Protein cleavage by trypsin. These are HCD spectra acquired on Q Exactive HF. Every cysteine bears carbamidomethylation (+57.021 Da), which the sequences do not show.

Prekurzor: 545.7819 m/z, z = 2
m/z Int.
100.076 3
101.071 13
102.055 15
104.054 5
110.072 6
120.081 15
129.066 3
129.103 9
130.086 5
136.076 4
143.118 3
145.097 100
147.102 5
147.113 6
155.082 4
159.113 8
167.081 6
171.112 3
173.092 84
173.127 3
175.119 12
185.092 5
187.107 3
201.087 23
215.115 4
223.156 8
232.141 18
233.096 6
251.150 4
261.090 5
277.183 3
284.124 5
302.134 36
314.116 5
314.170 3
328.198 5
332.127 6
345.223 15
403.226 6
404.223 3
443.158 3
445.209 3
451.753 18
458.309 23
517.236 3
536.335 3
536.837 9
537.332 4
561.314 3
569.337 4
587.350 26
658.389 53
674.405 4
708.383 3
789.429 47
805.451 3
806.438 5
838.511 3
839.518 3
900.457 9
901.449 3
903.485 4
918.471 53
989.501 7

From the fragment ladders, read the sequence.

From precursor m/z 545.7819 and charge 2+, the neutral mass comes to 1089.549 Da.

The y ladder begins at 19.018 (water plus a proton) and is read from the C-terminus:
y1 175.119: +156.101 = R
y2 232.141: +57.022 = G
y3 345.223: +113.082 = L/I
y4 458.309: +113.086 = L/I
y5 587.350: +129.041 = E
y6 658.389: +71.039 = A
y7 789.429: +131.040 = M
y8 918.471: +129.042 = E
y9 989.501: +71.030 = A
Gap from the last y ion to MH+: 101.06 = T

b series, read from the N-terminus, starting from a proton (1.007):
b2 173.092: +172.085 = a gap that may be A + T (this step gives no order)
b3 302.134: +129.042 = E

Peptide matched to the spectrum: TAEMAEILGR, computed mass 1089.549 Da. The ladders do not distinguish L from I.

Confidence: 0.99
Annotation:
m/z 175.12: y1
m/z 232.14: y2
m/z 345.22: y3
m/z 458.31: y4
m/z 587.35: y5
m/z 658.39: y6
m/z 789.43: y7
m/z 918.47: y8
m/z 989.50: y9
m/z 173.09: b2
m/z 302.13: b3
m/z 215.12: y2-NH3
m/z 328.20: y3-NH3
m/z 569.34: y5-H2O
m/z 900.46: y8-H2O
m/z 901.45: y8-NH3
m/z 155.08: b2-H2O
m/z 284.12: b3-H2O
m/z 145.10: a2
m/z 143.12: internal-LG-CO
m/z 171.11: internal-LG
m/z 201.09: internal-AE
m/z 233.10: internal-EM-CO
m/z 261.09: internal-EM
m/z 314.12: internal-AEM-H2O
m/z 314.17: internal-AEI
m/z 332.13: internal-AEM
m/z 445.21: internal-MAEI
m/z 102.06: imm. E
m/z 104.05: imm. M